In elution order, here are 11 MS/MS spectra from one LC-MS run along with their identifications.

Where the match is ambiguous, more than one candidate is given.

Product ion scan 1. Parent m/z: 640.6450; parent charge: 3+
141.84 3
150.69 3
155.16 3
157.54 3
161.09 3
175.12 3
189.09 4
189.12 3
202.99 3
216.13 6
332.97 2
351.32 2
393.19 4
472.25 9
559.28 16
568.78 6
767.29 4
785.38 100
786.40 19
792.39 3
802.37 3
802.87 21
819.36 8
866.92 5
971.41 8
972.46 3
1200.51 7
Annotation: 175.12 = y1+, 472.25 = y4+, 559.28 = y5+, 785.38 = y7+, 393.19 = y7++, 802.37 = y15++, 189.09 = b2+, 161.09 = a2+, 216.13 = int(SK)
Potential peptides:
* TSKPIGHNNGEPESPAER: 0.90
Modified residues: none
Precursor mass error: -0.1 ppm
Taxon: Sordaria macrospora
Measured neutral mass: 1918.913 Da

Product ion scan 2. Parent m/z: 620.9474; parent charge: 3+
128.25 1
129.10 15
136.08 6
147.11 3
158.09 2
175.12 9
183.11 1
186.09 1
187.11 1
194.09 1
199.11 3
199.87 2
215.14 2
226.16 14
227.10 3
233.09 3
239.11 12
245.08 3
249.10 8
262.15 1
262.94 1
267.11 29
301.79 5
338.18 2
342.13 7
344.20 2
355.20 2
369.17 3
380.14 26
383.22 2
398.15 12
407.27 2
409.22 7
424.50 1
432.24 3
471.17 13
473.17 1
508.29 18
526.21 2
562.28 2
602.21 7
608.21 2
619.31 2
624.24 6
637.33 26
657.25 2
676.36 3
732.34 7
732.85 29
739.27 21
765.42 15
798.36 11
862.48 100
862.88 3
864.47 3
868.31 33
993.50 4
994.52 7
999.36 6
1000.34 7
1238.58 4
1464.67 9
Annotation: 175.12 = y1+, 338.18 = y2+, 409.22 = y3+, 508.29 = y4+, 637.33 = y5+, 765.42 = y6+, 383.22 = y6++, 862.48 = y7+, 993.50 = y8+, 732.34 = y12++, 267.11 = b2+, 398.15 = b3+, 624.24 = b5+, 739.27 = b6+, 868.31 = b7+, 999.36 = b8+, 158.09 = y1-NH3+, 619.31 = y5-H2O+, 249.10 = b2-H2O+, 380.14 = b3-H2O+, 239.11 = a2+, 199.11 = int(PE-CO), 226.16 = int(PK), 227.10 = int(PE), 245.08 = int(ED), 342.13 = int(PED), 355.20 = int(PKE), 471.17 = int(PEDE), 473.17 = int(MPED), 602.21 = int(PEDEM), 136.08 = immonium Y
Potential peptides:
* HEMPEDEMPKEVAYR: 0.99
Modified residues: none
Precursor mass error: +1.2 ppm
Taxon: Sordaria macrospora
Measured neutral mass: 1859.820 Da

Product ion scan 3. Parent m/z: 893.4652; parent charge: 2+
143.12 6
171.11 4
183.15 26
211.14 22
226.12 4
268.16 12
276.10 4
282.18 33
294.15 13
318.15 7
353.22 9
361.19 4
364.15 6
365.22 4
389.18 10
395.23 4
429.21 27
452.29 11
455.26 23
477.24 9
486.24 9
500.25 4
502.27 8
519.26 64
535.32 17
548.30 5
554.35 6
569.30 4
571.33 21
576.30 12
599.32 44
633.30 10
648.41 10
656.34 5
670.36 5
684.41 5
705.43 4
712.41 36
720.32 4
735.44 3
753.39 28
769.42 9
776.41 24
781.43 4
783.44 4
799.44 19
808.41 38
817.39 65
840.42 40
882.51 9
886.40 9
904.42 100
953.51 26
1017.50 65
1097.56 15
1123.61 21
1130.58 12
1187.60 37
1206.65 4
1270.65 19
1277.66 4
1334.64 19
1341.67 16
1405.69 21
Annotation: 294.15 = y2+, 519.26 = y4+, 633.30 = y5+, 720.32 = y6+, 817.39 = y7+, 904.42 = y8+, 1017.50 = y9+, 1130.58 = y10+, 1187.60 = y11+, 1334.64 = y12+, 1405.69 = y13+, 808.41 = y15++, 171.11 = b2+, 268.16 = b3+, 452.29 = b5+, 599.32 = b6+, 656.34 = b7+, 769.42 = b8+, 882.51 = b9+, 455.26 = y4-CH4SO+, 569.30 = y5-CH4SO+, 753.39 = y7-CH4SO+, 840.42 = y8-CH4SO+, 886.40 = y8-H2O+, 953.51 = y9-CH4SO+, 500.25 = y9-H2O++, 1123.61 = y11-CH4SO+, 1270.65 = y12-CH4SO+, 776.41 = y15-CH4SO++, 535.32 = b6-CH4SO+, 705.43 = b8-CH4SO+, 143.12 = a2+, 571.33 = a6+, 183.15 = int(PL-CO), 211.14 = int(PL), 226.12 = int(PQ), 276.10 = int(QM(ox)), 282.18 = int(PLA), 318.15 = int(M(ox)GL), 389.18 = int(LAM(ox)G), 429.21 = int(PLAM(ox)), 486.24 = int(PLAM(ox)G)
Potential peptides:
* AVPLAM(ox)GLISPSNPQM(ox)K: 0.99
Modified residues: oxidation on M6 and oxidation on M16
Precursor mass error: -0.4 ppm
Taxon: Sordaria macrospora
Measured neutral mass: 1784.916 Da

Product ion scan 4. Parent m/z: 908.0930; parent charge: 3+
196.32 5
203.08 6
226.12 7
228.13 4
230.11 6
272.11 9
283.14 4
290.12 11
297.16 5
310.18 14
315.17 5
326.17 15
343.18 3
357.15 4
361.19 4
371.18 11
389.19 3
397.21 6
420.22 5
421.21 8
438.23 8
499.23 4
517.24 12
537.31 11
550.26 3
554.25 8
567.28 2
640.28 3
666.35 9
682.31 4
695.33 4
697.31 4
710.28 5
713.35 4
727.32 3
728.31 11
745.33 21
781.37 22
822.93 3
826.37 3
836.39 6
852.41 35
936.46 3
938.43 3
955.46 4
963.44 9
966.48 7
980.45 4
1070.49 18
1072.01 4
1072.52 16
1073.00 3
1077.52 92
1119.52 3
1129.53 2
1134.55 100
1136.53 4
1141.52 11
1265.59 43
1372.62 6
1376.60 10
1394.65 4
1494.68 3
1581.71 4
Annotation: 310.18 = y2+, 438.23 = y3+, 537.31 = y4+, 666.35 = y5+, 781.37 = y6+, 852.41 = y7+, 980.45 = y8+, 1077.52 = y9+, 1134.55 = y10+, 1265.59 = y11+, 697.31 = y12++, 1494.68 = y13+, 1581.71 = y14+, 203.08 = b2+, 290.12 = b3+, 389.19 = b4+, 517.24 = b5+, 745.33 = b8+, 955.46 = b10+, 1070.49 = b11+, 1141.52 = b12+, 420.22 = y3-H2O+, 421.21 = y3-NH3+, 963.44 = y8-NH3+, 1376.60 = y12-NH3+, 272.11 = b3-H2O+, 371.18 = b4-H2O+, 499.23 = b5-H2O+, 727.32 = b8-H2O+, 728.31 = b8-NH3+, 938.43 = b10-NH3+, 361.19 = a4+, 226.12 = int(PQ), 228.13 = int(VQ), 230.11 = int(TQ), 283.14 = int(GPQ), 297.16 = int(PQA), 315.17 = int(SVQ), 326.17 = int(PLD), 397.21 = int(PLDA)
Potential peptides:
* MASVQGGNPLDASTQMGPQADEVQYK: 0.90
Modified residues: none
Precursor mass error: +7.2 ppm
Taxon: Sordaria macrospora
Measured neutral mass: 2721.257 Da

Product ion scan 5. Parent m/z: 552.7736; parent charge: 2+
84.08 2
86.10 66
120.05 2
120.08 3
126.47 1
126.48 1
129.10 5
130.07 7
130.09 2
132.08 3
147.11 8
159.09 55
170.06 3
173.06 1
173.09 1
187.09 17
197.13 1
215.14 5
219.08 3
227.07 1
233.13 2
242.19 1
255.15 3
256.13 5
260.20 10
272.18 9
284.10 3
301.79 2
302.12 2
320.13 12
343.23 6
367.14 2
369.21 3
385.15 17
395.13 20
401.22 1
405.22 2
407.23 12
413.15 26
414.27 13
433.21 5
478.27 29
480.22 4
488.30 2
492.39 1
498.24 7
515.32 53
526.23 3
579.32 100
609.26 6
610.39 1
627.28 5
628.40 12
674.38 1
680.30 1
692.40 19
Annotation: 147.11 = y1+, 260.20 = y2+, 407.23 = y3+, 478.27 = y4+, 579.32 = y5+, 692.40 = y6+, 227.07 = b2+, 413.15 = b3+, 526.23 = b4+, 627.28 = b5+, 129.10 = y1-H2O+, 130.09 = y1-NH3+, 242.19 = y2-H2O+, 343.23 = y3-CH4SO+, 414.27 = y4-CH4SO+, 515.32 = y5-CH4SO+, 628.40 = y6-CH4SO+, 395.13 = b3-H2O+, 609.26 = b5-H2O+, 680.30 = b6-H2O+, 385.15 = a3+, 498.24 = a4+, 173.09 = int(TA), 197.13 = int(IT-H2O), 215.14 = int(IT), 219.08 = int(AM(ox)), 302.12 = int(TAM(ox)-H2O), 320.13 = int(TAM(ox)), 401.22 = int(WIT), 433.21 = int(ITAM(ox)), 84.08 = immonium K-NH3, 86.10 = immonium L/I, 159.09 = immonium W
Potential peptides:
* (pyro)-QDWITAM(ox)IK: 0.99
Modified residues: cyclisation to pyroglutamate on the N-terminus and oxidation on M7
Precursor mass error: +0.5 ppm
Taxon: Sordaria macrospora
Measured neutral mass: 1103.533 Da

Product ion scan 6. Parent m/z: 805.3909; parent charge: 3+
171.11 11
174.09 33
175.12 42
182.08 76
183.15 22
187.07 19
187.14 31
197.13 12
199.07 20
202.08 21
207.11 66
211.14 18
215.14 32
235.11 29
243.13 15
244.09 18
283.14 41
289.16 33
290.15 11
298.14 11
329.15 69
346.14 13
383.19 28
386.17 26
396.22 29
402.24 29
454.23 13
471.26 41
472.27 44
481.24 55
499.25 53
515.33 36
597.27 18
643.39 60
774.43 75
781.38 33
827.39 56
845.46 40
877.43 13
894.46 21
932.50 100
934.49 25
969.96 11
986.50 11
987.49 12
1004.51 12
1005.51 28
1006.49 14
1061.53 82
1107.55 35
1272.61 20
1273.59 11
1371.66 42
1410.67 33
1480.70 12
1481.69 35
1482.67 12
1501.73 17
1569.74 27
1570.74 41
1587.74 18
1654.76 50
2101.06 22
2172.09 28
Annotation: 182.08 = y1+, 329.15 = y2+, 171.11 = b2+, 499.25 = b6+, 781.38 = b9+, 894.46 = b10+, 481.24 = b6-H2O+, 877.43 = b10-NH3+, 471.26 = a6+
Potential peptides:
* LGEGAAPGQINSSLKDTMVESFY: 0.90
Modified residues: none
Precursor mass error: +1.5 ppm
Taxon: Sordaria macrospora
Measured neutral mass: 2413.151 Da
Probably co-isolated: NSPLAVDHVAGGSFESAMQLLNR (3+, m/z 805.07): 175.12 = y1+, 202.08 = b2+, 289.16 = y2+, 402.24 = y3+, 515.33 = y4+, 643.39 = y5+, 774.43 = y6+, 932.50 = y8+, 1004.51 = b10+, 1061.53 = b11+

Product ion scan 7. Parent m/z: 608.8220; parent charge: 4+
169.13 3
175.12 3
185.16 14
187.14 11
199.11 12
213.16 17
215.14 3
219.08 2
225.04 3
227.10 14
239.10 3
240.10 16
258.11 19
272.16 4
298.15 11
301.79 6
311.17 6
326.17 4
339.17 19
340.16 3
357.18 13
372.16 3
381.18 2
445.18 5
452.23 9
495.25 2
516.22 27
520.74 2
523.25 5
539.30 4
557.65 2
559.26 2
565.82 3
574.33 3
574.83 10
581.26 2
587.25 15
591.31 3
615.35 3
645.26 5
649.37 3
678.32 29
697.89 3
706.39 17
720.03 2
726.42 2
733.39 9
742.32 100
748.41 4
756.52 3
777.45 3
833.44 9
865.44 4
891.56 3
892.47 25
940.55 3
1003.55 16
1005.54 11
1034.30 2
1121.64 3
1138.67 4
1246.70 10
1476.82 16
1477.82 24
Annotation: 298.15 = y3+, 445.18 = y4+, 516.22 = y5+, 645.26 = y6+, 742.32 = y7+, 258.11 = b2+, 357.18 = b3+, 574.33 = b10++, 1246.70 = b11+, 581.26 = y6-CH4SO+, 678.32 = y7-CH4SO+, 240.10 = b2-H2O+, 339.17 = b3-H2O+, 565.82 = b10-NH3++, 615.35 = b11-NH3++, 1476.82 = b13-H2O+, 1477.82 = b13-NH3+, 185.16 = int(VI-CO), 199.11 = int(TP), 213.16 = int(VI), 219.08 = int(AM(ox)), 227.10 = int(PE), 326.17 = int(VPE), 587.25 = int(PEAM(ox)AA)
Potential peptides:
* EQVIKDLLHAVFTPVPEAM(ox)AAH: 0.90
Modified residues: oxidation on M19
Precursor mass error: +0.8 ppm
Taxon: Sordaria macrospora
Measured neutral mass: 2431.259 Da

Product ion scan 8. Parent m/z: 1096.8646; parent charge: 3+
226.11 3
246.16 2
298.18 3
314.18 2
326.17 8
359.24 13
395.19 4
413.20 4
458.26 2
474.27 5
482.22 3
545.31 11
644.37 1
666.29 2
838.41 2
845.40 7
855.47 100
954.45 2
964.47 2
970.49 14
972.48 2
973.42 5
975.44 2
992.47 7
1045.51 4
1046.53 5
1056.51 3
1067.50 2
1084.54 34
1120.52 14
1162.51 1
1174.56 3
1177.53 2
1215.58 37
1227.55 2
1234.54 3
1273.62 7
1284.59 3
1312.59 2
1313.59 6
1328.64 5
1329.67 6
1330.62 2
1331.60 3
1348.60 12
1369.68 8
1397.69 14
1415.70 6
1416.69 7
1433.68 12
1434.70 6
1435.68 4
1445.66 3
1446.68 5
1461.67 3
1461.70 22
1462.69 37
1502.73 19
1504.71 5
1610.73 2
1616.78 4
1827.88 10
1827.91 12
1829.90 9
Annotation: 246.16 = y2+, 359.24 = y3+, 474.27 = y4+, 545.31 = y5+, 644.37 = y6+, 855.47 = y8+, 970.49 = y9+, 1084.54 = y10+, 1215.58 = y11+, 1328.64 = y12+, 1415.70 = y13+, 1502.73 = y14+, 1827.88 = y17+, 1056.51 = y21++, 845.40 = b7+, 992.47 = b8+, 1120.52 = b9+, 1177.53 = b10+, 1234.54 = b11+, 1348.60 = b13+, 1461.70 = b14+, 314.18 = y6-NH3++, 1067.50 = y10-NH3+, 1397.69 = y13-H2O+, 975.44 = b8-NH3+, 1330.62 = b13-H2O+, 1331.60 = b13-NH3+, 666.29 = b13-NH3++, 964.47 = a8+, 326.17 = int(LPD), 413.20 = int(PDIS)
Potential peptides:
* LRDM(ox)ANQFQGGGGLPDISSLMNDPNVADLAR: 0.99
Modified residues: oxidation on M4
Precursor mass error: +1.7 ppm
Taxon: Sordaria macrospora
Measured neutral mass: 3287.572 Da

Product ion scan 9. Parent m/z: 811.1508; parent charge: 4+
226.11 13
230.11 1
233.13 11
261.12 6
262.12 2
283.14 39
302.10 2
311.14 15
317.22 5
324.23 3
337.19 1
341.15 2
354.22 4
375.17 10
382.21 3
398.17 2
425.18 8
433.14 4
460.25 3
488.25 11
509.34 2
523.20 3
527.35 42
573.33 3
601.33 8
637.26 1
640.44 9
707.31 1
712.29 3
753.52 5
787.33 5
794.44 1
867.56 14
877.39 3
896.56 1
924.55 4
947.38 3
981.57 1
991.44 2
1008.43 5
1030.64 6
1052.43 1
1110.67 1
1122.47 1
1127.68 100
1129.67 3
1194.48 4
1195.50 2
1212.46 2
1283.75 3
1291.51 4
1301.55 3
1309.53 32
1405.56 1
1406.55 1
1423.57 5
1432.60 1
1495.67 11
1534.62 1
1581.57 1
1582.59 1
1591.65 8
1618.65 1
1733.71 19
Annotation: 317.22 = y3+, 527.35 = y5+, 640.44 = y6+, 753.52 = y7+, 867.56 = y8+, 1030.64 = y9+, 1127.68 = y10+, 1283.75 = y12+, 311.14 = b2+, 425.18 = b3+, 947.38 = b8+, 1301.55 = b12+, 1432.60 = b13+, 1618.65 = b15+, 1733.71 = b16+, 1008.43 = b19++, 1110.67 = y10-NH3+, 283.14 = a2+, 233.13 = int(PY-CO), 261.12 = int(PY), 262.12 = int(FN), 302.10 = int(GED), 324.23 = int(LLP), 341.15 = int(DPQ), 375.17 = int(PYN), 382.21 = int(PQGV), 398.17 = int(DPQG), 433.14 = int(MGED), 488.25 = int(PYNL), 601.33 = int(PYNLL)
Potential peptides:
* YFNPC(cam)GAHPSGIMGEDPQGVPYNLLPLLGK: 0.99
Modified residues: carbamidomethylation on C5
Precursor mass error: +0.1 ppm
Taxon: Sordaria macrospora
Measured neutral mass: 3240.574 Da

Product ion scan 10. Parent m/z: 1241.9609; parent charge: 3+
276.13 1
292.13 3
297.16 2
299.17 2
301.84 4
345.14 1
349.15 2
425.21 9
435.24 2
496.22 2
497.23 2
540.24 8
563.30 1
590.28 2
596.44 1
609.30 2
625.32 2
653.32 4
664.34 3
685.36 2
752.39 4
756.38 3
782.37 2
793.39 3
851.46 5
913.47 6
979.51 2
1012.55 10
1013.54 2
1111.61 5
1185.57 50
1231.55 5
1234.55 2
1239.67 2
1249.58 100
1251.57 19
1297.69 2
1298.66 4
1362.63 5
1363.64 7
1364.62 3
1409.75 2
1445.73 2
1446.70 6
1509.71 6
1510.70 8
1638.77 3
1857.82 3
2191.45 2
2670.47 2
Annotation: 435.24 = y3+, 563.30 = y4+, 664.34 = y5+, 793.39 = y6+, 1249.58 = y10+, 1362.63 = y11+, 1509.71 = y12+, 685.36 = b6+, 913.47 = b8+, 1012.55 = b9+, 1111.61 = b10+, 1239.67 = b11+, 1185.57 = y10-CH4SO+, 1231.55 = y10-H2O+, 1298.66 = y11-CH4SO+, 1445.73 = y12-CH4SO+, 782.37 = b7-H2O+, 276.13 = int(QF), 292.13 = int(YQ), 297.16 = int(PQA), 299.17 = int(QGI), 345.14 = int(SEQ), 349.15 = int(GYQ), 425.21 = int(PQAQ), 496.22 = int(GYQF), 540.24 = int(PQAQD), 653.32 = int(PQAQDI), 1363.64 = y11+ M+1, 1510.70 = y12+ M+1
Potential peptides:
* IFPQAQDIVVQGISEQLGYQFIPTEEETQM(ox)LR: 0.90
Modified residues: oxidation on M30
Precursor mass error: +2.9 ppm
Taxon: Sordaria macrospora
Measured neutral mass: 3722.861 Da

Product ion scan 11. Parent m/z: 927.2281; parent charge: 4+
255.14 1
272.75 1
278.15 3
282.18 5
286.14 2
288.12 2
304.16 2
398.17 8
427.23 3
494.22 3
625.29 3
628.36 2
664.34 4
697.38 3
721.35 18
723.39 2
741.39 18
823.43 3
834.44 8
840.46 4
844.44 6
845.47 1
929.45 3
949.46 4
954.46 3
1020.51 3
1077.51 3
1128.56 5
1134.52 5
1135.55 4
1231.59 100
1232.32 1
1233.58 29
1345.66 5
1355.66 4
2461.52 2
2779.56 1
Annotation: 278.15 = y2+, 494.22 = y4+, 304.16 = y5++, 664.34 = y6+, 721.35 = y7+, 834.44 = y8+, 949.46 = y9+, 1020.51 = y10+, 1077.51 = y11+, 1231.59 = y13+, 427.23 = b5+, 741.39 = b8+, 840.46 = b9+, 1355.66 = b14+, 625.29 = b7-NH3+, 723.39 = b8-H2O+, 823.43 = b9-NH3+, 282.18 = int(PAL), 286.14 = int(GID), 288.12 = int(TEG), 398.17 = int(PGGAD)
Potential peptides:
* AAQGVTNVVTEGIDYPALLSTNFLPGGADLGGISEMK: 0.90
Modified residues: none
Precursor mass error: +6.1 ppm
Taxon: Sordaria macrospora
Measured neutral mass: 3704.883 Da

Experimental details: The sample originates from Sordaria macrospora. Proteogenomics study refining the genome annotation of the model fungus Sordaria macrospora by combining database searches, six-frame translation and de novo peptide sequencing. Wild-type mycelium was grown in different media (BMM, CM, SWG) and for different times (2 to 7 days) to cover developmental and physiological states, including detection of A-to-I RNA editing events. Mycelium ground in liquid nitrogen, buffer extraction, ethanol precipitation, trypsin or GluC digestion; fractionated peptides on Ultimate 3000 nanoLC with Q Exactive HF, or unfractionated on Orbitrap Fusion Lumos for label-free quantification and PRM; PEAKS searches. The sample: strain: R19027 (wild type); genotype: wild type; genome: PRJNA391581; material: mycelium; time: 7 days; medium: BMM liquid medium; method: trypsin digestion, pH 8. The enzyme used for digestion was trypsin.